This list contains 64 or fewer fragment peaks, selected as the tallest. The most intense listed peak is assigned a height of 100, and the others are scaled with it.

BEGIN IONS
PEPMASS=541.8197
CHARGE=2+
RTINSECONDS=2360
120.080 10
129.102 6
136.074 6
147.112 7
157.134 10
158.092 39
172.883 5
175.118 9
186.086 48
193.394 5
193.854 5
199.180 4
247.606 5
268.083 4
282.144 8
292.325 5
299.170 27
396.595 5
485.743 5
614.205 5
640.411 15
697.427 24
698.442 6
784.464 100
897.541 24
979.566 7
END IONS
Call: NAISGPAAILR - very strong, 99%
PTMs: none | Elemental formula: C47H83N15O14 | Monoisotopic mass: 1081.6244 Da | Precursor mass error: +0.4 ppm | Bond coverage: 5 of 10 | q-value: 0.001 | Protein: PEST proteolytic signal-containing nuclear protein (CELE_Y69A2AR.28, Q95XH0)
Fragment ions: 158.09: a2, 175.12: y1, 186.09: b2, 282.14: b3-17, 299.17: b3, 640.41: y6, 697.43: y7, 784.46: y8, 897.54: y9

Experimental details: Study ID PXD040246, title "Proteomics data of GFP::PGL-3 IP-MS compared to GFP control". Sample: Caenorhabditis elegans. Experimental condition: material: embryos; treatment: heat stress (26 °C); extract: GFP-Trap immunoprecipitation. For digestion, trypsin was used. The instrument in this experiment was Orbitrap Exploris 480; ions were fragmented by HCD.